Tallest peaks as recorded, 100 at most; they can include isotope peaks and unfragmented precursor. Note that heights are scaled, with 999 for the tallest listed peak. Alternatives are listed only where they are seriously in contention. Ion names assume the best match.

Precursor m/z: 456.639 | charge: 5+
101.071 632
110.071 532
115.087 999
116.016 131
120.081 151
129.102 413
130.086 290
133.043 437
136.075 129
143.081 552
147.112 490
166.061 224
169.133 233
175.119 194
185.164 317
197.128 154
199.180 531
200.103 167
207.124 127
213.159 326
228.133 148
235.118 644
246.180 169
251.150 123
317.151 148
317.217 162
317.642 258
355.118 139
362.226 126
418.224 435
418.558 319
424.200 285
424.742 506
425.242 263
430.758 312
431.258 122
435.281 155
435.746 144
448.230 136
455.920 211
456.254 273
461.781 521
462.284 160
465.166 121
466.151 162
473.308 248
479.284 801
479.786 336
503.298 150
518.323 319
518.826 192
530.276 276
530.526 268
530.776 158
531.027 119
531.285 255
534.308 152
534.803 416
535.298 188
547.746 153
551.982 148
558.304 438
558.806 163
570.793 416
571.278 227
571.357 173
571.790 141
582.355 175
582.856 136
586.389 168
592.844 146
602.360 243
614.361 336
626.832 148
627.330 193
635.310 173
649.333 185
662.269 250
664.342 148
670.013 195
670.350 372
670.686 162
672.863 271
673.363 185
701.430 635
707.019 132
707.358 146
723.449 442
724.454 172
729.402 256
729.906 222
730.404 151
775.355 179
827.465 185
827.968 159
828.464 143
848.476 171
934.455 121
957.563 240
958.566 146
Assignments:
y1: 147.112
y2: 246.180
y3: 317.217
y5: 473.308
y6: 586.389
y7: 723.449
y7++: 362.226
y8++: 430.758
y9: 957.563
y9++: 479.284
y11++: 592.844
y12++: 672.863
y13++: 729.402
y15++: 827.465
y15+++: 551.982
y18+++: 670.013
b2: 143.081
b9: 934.455
b10++: 547.746
y1-H2O: 129.102
y1-NH3: 130.086
y10-NH3++: 534.803
y12-NH3++: 664.342
a2: 115.087
internal GVA: 228.133
internal C[+57.0215]GH: 355.118
imm(Q): 101.071
imm(H): 110.071
imm(C(cam)): 133.043
y8++ 13C: 431.258
y9++ 13C: 479.786
y18+++ 13C: 670.350
y18+++ 13C2: 670.686
y12++ 13C: 673.363
y7 13C: 724.454
y13++ 13C: 729.906
y13++ 13C2: 730.404
y15++ 13C: 827.968
y15++ 13C2: 828.464
y9 13C: 958.566
Peptide call: AAQC[+57.0215]GHPVLC[+57.0215]VQPHHIGVAVK with an M+1 precursor (prob. 0.90)
PTMs: carbamidomethylation on C4 and carbamidomethylation on C10
Chemical formula: C99H160N32O26S2
Calculated monoisotopic mass: 2277.1623 Da
Intensity explained: 45%
Bond coverage: 14 of 20
Source protein: Nuclear factor 1 C-type (NFIC, P08651)
Position in protein: 154-174
Measured neutral mass: 2278.159 Da (M+1 peak)
Residues whose order the peaks leave open: C4-H6, P7-V8, V11-Q12, G17-V18

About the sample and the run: The material is from Homo sapiens. Sample conditions: material: cell line; strain: 59M. The peptides result from digestion with trypsin. Fragmentation mode: HCD.